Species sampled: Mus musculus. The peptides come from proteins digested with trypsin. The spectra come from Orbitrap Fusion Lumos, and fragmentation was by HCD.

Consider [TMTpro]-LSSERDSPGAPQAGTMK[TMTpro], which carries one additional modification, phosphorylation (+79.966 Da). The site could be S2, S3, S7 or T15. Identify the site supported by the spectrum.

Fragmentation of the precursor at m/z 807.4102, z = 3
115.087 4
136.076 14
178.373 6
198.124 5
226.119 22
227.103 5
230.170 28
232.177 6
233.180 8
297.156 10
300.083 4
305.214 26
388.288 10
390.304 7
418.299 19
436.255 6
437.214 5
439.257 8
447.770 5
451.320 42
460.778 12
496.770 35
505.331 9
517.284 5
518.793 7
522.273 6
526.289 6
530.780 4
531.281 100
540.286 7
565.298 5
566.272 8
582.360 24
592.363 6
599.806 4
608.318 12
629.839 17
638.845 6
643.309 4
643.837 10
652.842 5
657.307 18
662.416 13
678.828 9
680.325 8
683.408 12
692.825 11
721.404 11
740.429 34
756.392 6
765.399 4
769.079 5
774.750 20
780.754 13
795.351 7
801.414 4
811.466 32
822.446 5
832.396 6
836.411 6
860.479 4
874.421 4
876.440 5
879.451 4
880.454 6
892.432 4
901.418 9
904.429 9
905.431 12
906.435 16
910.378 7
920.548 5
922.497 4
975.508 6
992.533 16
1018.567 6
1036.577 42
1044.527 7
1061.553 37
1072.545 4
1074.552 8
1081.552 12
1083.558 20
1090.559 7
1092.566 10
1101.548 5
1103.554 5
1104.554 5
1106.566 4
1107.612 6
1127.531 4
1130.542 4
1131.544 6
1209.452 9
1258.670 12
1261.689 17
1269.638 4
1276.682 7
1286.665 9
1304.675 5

The site that agrees with b6^2 at 496.770, b4 at 721.404 and b6 at 992.533 is S7 and not S3. What is seen for b6^2 at 496.770, b4 at 721.404 and b6 at 992.533 fits S7 and does not fit S2. y4 at 740.429, y5 at 811.466 and y7 at 1036.577 will fit S7 but will not fit T15. So it is S7: [TMTpro]-LSSERDS[Phospho]PGAPQAGTMK[TMTpro].

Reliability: 99%
Fragment matches: int. PQ-CO at 198.124, int. PQ at 226.119, int. APQ at 297.156, whole tag at 305.214, a1 at 390.304, b1 at 418.299, b5^2 at 439.257, y1 at 451.320, b6^2 at 496.770, b2 at 505.331, y7^2 at 518.793, b7-H3PO4^2 at 531.281, y2 at 582.360, b3 at 592.363, b9-H3PO4^2 at 608.318, b10-H3PO4^2 at 643.837, b9^2 at 657.307, y3 at 683.408, b10^2 at 692.825, b4 at 721.404, y4 at 740.429, b12-H3PO4^2 at 756.392, parent-H3PO4^3 at 774.750, parent-H2O^3 at 801.414, y5 at 811.466, b5-NH3 at 860.479, y6-NH3 at 922.497, b6-NH3 at 975.508, b6 at 992.533, y7-H2O at 1018.567, y7 at 1036.577, b7-H3PO4 at 1061.553, y8 at 1107.612, y10 at 1261.689, b10-H3PO4 at 1286.665